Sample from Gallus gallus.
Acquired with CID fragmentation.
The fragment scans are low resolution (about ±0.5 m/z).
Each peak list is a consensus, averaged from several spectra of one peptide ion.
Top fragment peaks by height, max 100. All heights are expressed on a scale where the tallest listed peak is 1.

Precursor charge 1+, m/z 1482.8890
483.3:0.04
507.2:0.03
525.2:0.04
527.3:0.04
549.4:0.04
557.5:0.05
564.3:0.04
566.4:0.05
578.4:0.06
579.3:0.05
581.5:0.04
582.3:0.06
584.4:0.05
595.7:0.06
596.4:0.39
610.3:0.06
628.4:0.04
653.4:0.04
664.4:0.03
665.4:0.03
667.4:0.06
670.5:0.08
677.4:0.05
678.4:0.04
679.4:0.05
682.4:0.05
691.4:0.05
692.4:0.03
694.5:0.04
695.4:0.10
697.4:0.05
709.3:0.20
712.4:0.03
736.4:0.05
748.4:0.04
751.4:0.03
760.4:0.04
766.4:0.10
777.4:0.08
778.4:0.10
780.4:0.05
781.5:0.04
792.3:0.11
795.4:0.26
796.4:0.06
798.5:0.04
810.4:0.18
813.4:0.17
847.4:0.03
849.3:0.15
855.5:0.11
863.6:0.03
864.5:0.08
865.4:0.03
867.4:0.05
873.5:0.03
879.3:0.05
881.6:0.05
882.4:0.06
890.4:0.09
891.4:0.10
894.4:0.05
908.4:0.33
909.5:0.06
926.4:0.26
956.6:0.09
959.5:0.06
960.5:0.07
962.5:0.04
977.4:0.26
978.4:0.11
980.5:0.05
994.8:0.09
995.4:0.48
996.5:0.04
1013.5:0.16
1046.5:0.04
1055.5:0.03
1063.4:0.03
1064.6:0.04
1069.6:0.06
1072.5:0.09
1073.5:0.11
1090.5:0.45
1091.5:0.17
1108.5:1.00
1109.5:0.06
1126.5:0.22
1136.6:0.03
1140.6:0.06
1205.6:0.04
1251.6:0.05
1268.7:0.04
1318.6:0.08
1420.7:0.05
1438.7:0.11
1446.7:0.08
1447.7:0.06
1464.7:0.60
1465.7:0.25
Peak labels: y8 855.5, y9 +T 956.6, b8 813.4, b9 +L 926.4, b10 +S 1013.5, b11 +I 1126.5, b8-H2O 795.4, b9-H2O 908.4, b10-H2O 995.4, b11-H2O 1108.5, precursor-H2O 1464.7, b8-H2O M+1 796.4, b9-H2O M+1 909.5, b10-H2O M+1 996.5, b11-H2O M+1 1109.5
Putative peptide: LTQALTGQLSIPIK (99%)
PTMs: none; Calculated monoisotopic mass: 1481.8817 Da; Intensity explained: 38%; Cleavages seen: 6 of 13; Source protein: Vitellogenin-1 (VTG1, P87498); Species: Gallus gallus; Residues whose order the peaks leave open: L1-L5, G7-Q8, P12-K14